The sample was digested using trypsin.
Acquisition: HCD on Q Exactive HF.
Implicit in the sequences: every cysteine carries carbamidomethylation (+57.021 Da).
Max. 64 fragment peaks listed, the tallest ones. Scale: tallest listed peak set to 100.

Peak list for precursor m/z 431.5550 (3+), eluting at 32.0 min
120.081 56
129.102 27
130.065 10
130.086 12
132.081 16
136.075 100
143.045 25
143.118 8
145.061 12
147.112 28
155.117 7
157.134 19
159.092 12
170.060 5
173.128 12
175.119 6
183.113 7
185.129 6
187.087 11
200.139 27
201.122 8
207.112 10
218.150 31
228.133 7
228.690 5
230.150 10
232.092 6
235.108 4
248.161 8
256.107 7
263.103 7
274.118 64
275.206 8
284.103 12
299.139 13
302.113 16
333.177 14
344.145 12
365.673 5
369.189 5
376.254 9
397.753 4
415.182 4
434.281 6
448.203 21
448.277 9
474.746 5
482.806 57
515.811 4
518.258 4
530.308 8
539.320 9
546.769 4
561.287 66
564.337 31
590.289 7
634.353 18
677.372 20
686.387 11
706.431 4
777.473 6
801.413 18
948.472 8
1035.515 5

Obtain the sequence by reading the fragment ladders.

Precursor m/z = 431.5550, charge = 3+, neutral mass = 1291.643 Da.

y-ion series, C-terminus onward, starting at 19.018 (water plus a proton):
y1 147.112: +128.094 = K
y2 275.206: +128.094 = K
y3 376.254: +101.048 = T
y4 539.320: +163.066 = Y
y5 686.387: +147.067 = F
y6 801.413: +115.026 = D
y7 948.472: +147.059 = F
y8 1035.515: +87.043 = S
Interval from the last y ion to the full peptide (MH+): 257.14 = perhaps A + W, or E + K, or R + T (order unknown)

These singly charged ions give only part of the sequence: {257.14}SFDFYTKK.

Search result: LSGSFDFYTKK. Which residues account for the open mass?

257.14 = LSG (calculated 257.138)
The whole peptide comes to 1291.645 Da, against 1291.643 measured.

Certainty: almost certain
Marked peaks:
147.112  y1
275.206  y2
376.254  y3
539.320  y4
686.387  y5
801.413  y6
948.472  y7
474.746  y7^2+
1035.515  y8
518.258  y8^2+
546.769  y9^2+
590.289  y10^2+
201.122  b2
129.102  y1-H2O
130.086  y1-NH3
183.113  b2-H2O
173.128  a2
230.150  a3
232.092  internal-SGS
120.081  imm(F)
136.075  imm(Y)